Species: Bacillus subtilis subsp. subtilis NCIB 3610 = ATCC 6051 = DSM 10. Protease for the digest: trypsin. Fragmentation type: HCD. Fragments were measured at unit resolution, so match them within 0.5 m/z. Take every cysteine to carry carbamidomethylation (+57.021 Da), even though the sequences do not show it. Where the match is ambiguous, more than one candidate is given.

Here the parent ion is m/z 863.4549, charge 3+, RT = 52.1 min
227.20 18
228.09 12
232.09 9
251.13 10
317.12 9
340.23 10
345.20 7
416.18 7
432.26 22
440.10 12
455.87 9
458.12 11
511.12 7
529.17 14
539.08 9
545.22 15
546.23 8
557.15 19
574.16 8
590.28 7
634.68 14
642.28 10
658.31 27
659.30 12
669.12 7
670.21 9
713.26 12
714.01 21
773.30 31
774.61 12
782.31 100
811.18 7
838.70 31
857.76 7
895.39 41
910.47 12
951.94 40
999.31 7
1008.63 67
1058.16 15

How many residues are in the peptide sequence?
The peptide is 25 residues long.

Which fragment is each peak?
782.31 (y15 2+ or b8-H2O), 895.39 (y17 2+ or b9-H2O), 951.94 (y18 2+), 838.70 (y16 2+), 773.30 (y7), 658.31 (y6), 432.26 (y4), 557.15 (b6-NH3), 545.22 (y5), 634.68 (y12 2+ or y18 3+), 910.47 (y8), 659.30 (y6 isotope), 713.26 (y14 2+), 458.12 (b5-NH3), 455.87 (y8 2+), 232.09 (y2), 670.21 (b7-NH3), 574.16 (b6), 345.20 (y3), 669.12 (b7-H2O)

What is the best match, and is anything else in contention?
1. GTSDNVLLLLHGTGGNEHDLLSLGR, 0.99

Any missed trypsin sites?
Zero.